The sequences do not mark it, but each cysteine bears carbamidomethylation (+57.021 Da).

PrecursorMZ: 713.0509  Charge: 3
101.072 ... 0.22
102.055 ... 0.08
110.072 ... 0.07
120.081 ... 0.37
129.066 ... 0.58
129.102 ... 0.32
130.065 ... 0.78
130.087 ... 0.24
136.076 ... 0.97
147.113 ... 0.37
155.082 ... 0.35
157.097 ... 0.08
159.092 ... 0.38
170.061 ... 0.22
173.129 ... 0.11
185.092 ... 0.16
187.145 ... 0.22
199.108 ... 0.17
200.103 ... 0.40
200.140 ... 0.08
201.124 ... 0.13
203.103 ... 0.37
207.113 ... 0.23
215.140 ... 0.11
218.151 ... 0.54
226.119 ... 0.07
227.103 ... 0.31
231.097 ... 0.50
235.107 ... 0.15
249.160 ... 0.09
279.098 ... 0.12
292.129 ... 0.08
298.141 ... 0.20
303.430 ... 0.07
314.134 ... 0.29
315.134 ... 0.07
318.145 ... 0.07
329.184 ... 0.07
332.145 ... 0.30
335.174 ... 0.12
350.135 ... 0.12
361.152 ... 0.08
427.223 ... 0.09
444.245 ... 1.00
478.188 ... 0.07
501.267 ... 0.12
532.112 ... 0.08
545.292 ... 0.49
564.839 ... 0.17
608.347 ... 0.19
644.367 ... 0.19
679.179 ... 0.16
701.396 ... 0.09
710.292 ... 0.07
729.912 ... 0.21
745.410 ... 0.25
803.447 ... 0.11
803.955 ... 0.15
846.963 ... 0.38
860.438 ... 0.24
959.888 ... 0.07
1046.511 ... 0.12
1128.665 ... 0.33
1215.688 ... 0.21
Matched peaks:
- 147.11: y1
- 1128.67: y11
- 564.84: y11++
- 1215.69: y12
- 608.35: y12++
- 701.40: y14++
- 729.91: y15++
- 803.45: y16++
- 846.96: y17++
- 231.10: b2
- 332.15: b3
- 129.10: y1-H2O
- 130.09: y1-NH3
- 159.09: y3-H2O++
- 314.13: b3-H2O
- 427.22: b4-H2O
- 203.10: a2
- 292.13: int. SFG
- 102.06: immonium E
- 120.08: immonium F
- 803.96: y16++ iso1
Top hit: TETISFGSVSPGGVKLEISTK
Probability: 0.90
Formula: C94H157N23O33 | Monoisotopic mass: 2136.1314 Da | Share of listed intensity explained: 35% | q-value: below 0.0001 | Protein match: Band 4.1-like protein 3 (EPB41L3, Q9Y2J2) | Residues: 953-973 | Measured neutral mass: 2136.131 Da

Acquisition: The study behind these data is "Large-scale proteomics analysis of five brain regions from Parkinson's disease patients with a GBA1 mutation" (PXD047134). Sample from Homo sapiens. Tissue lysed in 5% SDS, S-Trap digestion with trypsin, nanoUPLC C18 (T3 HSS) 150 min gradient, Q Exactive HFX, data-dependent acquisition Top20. Recorded for this sample: material: brain tissue; clinical group: idiopathic Parkinson's disease. Proteins were digested with trypsin. Ions fragmented via HCD.